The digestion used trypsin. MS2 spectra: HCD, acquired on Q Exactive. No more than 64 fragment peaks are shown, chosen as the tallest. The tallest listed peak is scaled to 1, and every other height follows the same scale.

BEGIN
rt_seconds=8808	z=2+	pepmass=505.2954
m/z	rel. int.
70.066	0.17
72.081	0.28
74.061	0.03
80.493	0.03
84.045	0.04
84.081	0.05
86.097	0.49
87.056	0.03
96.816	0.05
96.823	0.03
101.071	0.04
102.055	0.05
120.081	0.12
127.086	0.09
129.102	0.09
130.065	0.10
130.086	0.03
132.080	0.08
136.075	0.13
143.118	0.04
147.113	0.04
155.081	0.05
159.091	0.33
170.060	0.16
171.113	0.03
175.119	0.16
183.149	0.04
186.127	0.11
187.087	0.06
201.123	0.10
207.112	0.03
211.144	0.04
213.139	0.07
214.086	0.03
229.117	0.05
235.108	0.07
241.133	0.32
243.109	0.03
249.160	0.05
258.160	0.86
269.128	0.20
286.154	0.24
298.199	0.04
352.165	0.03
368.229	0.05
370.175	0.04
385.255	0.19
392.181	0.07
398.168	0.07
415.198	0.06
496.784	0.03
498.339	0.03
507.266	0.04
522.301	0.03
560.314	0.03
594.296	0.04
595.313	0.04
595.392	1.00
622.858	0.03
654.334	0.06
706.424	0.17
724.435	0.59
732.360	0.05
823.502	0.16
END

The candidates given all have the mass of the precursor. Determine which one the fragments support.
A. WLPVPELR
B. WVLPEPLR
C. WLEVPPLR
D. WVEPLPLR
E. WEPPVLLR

Best fit: D
b and y ions matched: 2 for A, 5 for B, 3 for C, 9 for D and 2 for E.

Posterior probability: 0.99
Identified fragments: 70.066 = P immonium; 72.081 = V immonium; 84.045 = E-H2O immonium; 86.097 = L/I immonium; 102.055 = E immonium; 159.091 = W immonium; 175.119 = y1; 183.149 = internal PL-CO; 201.123 = internal VE-CO; 211.144 = internal PL; 229.117 = internal VE; 258.160 = a2; 286.154 = b2; 298.199 = y5^2; 368.229 = y3-NH3; 385.255 = y3; 415.198 = b3; 496.784 = precursor-NH3^2; 498.339 = y4; 595.392 = y5; 706.424 = y6-H2O; 724.435 = y6; 823.502 = y7